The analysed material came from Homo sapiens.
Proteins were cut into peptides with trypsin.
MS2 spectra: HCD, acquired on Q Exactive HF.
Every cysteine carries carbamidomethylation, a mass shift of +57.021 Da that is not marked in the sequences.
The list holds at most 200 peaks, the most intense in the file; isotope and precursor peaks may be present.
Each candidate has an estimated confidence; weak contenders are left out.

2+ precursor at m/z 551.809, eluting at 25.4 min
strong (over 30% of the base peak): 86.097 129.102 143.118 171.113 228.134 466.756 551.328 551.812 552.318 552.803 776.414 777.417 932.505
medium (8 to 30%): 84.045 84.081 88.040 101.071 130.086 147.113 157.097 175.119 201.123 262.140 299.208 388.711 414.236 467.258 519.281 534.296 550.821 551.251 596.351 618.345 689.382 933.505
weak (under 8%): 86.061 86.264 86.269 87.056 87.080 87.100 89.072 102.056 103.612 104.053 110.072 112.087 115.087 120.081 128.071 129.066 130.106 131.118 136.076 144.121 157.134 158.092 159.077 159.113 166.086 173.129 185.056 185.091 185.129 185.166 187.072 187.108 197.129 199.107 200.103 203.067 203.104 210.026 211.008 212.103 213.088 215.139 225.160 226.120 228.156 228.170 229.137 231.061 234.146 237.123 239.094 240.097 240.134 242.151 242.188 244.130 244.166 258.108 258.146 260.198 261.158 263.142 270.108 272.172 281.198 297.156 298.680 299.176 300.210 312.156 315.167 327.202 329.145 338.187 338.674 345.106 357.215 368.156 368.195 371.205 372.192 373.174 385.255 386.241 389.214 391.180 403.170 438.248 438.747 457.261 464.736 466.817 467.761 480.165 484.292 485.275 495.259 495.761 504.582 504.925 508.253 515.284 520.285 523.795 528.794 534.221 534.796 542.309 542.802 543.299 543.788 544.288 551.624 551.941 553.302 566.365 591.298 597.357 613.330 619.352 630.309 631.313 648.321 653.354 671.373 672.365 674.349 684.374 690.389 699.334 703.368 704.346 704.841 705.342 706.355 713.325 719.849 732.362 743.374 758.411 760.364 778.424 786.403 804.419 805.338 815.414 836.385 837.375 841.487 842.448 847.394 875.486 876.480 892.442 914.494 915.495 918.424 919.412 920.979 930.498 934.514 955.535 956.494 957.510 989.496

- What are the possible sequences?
  GIGVSAVKEDK
Confidence in the match: almost certain

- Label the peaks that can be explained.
  84.045 (immonium E-18), 84.081 (immonium K-17), 86.097 (immonium L/I), 88.040 (immonium D), 102.056 (immonium E), 129.102 (y1-18), 130.086 (y1-17), 130.106 (y1-18 isotope), 143.118 (a2), 144.121 (a2 isotope), 147.113 (y1), 157.097 (internal GV), 159.077 (internal SA), 159.113 (internal VS-28), 171.113 (b2), 187.108 (internal VS), 228.134 (b3), 228.170 (internal VK), 229.137 (b3 isotope), 240.134 (internal KE-18), 244.130 (y2-18), 258.146 (internal KE), 262.140 (y2), 263.142 (y2 isotope), 299.208 (a4), 300.210 (a4 isotope), 315.167 (internal GVSA), 327.202 (b4), 357.215 (internal VKE), 373.174 (y3-18), 386.241 (a5), 388.711 (y7^2), 389.214 (y7^2 isotope), 391.180 (y3), 414.236 (b5), 438.248 (y8^2), 438.747 (y8^2 isotope), 466.756 (y9^2), 467.258 (y9^2 isotope), 467.761 (y9^2 2nd isotope), 485.275 (b6), 519.281 (y4), 520.285 (y4 isotope), 542.802 (p-18^2), 543.299 (p-18^2 isotope), 551.812 (p^2), 552.318 (p^2 isotope), 618.345 (y5), 619.352 (y5 isotope), 671.373 (y6-18), 672.365 (y6-17), 689.382 (y6), 690.389 (y6 isotope), 758.411 (y7-18), 776.414 (y7), 777.417 (y7 isotope), 778.424 (y7 2nd isotope), 841.487 (b9), 875.486 (y8), 914.494 (y9-18), 915.495 (y9-18 isotope), 932.505 (y9), 933.505 (y9 isotope), 934.514 (y9 2nd isotope), 956.494 (b10)

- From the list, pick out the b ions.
  b2, b3, b4, b5, b6, b9 and b10.

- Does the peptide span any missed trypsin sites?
  1, namely after K8.

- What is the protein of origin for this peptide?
  Tenascin (TNC, P24821), residues 962 to 972.

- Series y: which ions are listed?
  y1, y2, y3, y4, y5, y6, y7, y8 and y9.